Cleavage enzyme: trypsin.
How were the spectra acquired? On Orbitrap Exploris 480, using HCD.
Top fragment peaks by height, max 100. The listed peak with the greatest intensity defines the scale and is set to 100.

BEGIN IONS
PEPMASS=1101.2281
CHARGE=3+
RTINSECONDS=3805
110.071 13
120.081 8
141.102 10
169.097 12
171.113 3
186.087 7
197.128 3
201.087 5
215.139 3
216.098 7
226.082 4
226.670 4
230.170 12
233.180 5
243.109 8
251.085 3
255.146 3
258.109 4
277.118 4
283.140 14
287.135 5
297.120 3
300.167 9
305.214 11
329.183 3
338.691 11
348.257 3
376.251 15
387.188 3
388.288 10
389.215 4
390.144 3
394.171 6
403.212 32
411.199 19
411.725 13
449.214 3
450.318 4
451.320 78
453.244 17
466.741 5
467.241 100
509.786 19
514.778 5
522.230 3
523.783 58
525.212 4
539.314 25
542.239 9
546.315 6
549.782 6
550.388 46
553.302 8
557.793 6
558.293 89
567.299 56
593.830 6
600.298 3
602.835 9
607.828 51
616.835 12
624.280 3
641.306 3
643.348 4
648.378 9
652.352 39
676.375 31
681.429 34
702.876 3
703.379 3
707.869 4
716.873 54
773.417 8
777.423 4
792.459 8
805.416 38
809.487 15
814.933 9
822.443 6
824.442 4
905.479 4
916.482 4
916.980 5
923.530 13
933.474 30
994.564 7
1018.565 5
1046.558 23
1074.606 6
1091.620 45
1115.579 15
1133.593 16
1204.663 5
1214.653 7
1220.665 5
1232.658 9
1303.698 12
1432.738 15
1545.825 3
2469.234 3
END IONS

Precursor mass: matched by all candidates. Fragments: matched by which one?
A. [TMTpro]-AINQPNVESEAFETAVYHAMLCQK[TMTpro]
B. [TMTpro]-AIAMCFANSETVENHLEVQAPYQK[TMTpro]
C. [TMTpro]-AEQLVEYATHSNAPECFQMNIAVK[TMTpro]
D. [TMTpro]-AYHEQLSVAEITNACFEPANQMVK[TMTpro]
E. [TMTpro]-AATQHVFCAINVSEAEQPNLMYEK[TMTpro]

D, peptide [TMTpro]-AYHEQLSVAEITNACFEPANQMVK[TMTpro]. The b and y ion matches total 2 for A, 2 for B, 3 for C, 30 for D and 2 for E.

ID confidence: confident, 99%
Assignments:
110.071 → imm H
120.081 → imm F
141.102 → internal PA-28
169.097 → internal PA
171.113 → internal VA
186.087 → internal NA
197.128 → internal IT-18
201.087 → internal AE
215.139 → internal IT
216.098 → internal TN
243.109 → internal NQ
251.085 → internal CF
258.109 → internal EQ
277.118 → internal FE
283.140 → internal PAN
287.135 → internal TNA
305.214 → tag ion
329.183 → internal QLS
338.691 → b3(2+)
348.257 → a1
376.251 → b1
387.188 → internal SVAE
390.144 → internal TNAC
403.212 → b4(2+)
411.199 → internal PANQ
451.320 → y1
467.241 → b5(2+)
514.778 → b6-18(2+)
523.783 → b6(2+)
539.314 → b2
542.239 → internal PANQM
546.315 → y7(2+)
550.388 → y2
558.293 → b7-18(2+)
567.299 → b7(2+)
607.828 → b8-18(2+)
616.835 → b8(2+)
641.306 → internal PANQMV
643.348 → b9-18(2+)
648.378 → a3
652.352 → b9(2+)
676.375 → b3
681.429 → y3
707.869 → b10-18(2+)
716.873 → b10(2+)
773.417 → b11(2+)
777.423 → a4
792.459 → y4-17
805.416 → b4
809.487 → y4
814.933 → b12-18(2+)
905.479 → a5
916.482 → b14(2+)
916.980 → b14(2+) M+1
923.530 → y5
933.474 → b5
994.564 → y6
1018.565 → a6
1046.558 → b6
1091.620 → y7
1115.579 → b7-18
1133.593 → b7
1204.663 → a8
1214.653 → b8-18
1220.665 → y8
1232.658 → b8
1303.698 → b9
1432.738 → b10
1545.825 → b11